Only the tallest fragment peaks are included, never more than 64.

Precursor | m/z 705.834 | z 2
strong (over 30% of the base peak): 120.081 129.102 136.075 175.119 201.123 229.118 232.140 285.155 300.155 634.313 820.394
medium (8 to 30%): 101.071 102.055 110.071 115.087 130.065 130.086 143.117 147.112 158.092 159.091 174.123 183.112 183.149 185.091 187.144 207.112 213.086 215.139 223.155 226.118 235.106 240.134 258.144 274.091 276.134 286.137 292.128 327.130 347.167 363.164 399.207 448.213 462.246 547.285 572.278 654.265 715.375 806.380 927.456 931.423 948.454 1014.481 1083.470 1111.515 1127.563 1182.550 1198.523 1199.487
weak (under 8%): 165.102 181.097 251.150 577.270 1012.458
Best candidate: VEAYQWSVSEGR - near certain, 99%
PTMs: none
Theoretical neutral mass: 1409.6575 Da
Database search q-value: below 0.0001
Protein match: Phospholipase A-2-activating protein (PLAA, Q9Y263)
Location: 362-373
Taxon: Homo sapiens
Ion assignments: Q immonium 101.071 | E immonium 102.055 | Y immonium 136.075 | y1-NH3 158.092 | W immonium 159.091 | y1 175.119 | a2 201.123 | int(AY-CO) 207.112 | b2 229.118 | y2 232.140 | int(AY) 235.106 | int(YQ) 292.128 | b3 300.155 | int(AYQ) 363.164 | y4 448.213 | y5 547.285 | y6 634.313 | y7 820.394 | y8-NH3 931.423 | y8 948.454 | y9 1111.515 | y10 1182.550

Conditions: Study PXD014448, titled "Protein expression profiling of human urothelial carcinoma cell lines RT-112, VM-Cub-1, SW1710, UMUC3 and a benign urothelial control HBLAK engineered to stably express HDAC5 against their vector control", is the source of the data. Organism of origin: Homo sapiens. The study examines how stable lentiviral overexpression of HDAC5 changes the proteome of four urothelial carcinoma cell lines (RT112, VM-Cub-1, SW1710, UM-UC-3), each compared with its vector-only control. A benign immortalized urothelial cell line (HBLAK) with vector only was included as a non-cancerous reference. Sample details: strain: UM-UC-3; material: cultured cells; genotype: HDAC5 overexpression (lentiviral); health: urothelial carcinoma; medium: DMEM GlutaMAX with 10% fetal calf serum. Cleaved with trypsin. Recorded with HCD fragmentation (instrument: Q Exactive).